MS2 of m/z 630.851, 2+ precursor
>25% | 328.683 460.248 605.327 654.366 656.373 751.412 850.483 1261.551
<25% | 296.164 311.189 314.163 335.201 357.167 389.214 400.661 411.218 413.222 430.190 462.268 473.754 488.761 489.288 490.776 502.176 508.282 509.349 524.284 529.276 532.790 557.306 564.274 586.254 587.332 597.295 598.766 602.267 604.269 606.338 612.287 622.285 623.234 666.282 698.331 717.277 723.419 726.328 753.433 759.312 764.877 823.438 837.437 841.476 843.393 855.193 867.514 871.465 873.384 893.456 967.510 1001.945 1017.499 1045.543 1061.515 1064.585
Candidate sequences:
1) PVPPPPAPPPPPT - leaning, 75%
Precursor neutral mass: 1259.687 Da
Assignments: y3-H2O = 296.164, y4 = 411.218, y5 = 508.282, internal-PPPPAP = 557.306, y6 = 605.327, b7 = 656.373, b8 = 753.433, b9 = 850.483, y10 = 967.510, y11 = 1064.585

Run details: The sample derives from Sus scrofa domesticus. Sample details: material: wound fluid from dressing; time: 24 hours post infection (day 1); extract: endogenous peptides (30 kDa filtrate). Proteins were proteolysed with trypsin. Instrument used: timsTOF HT.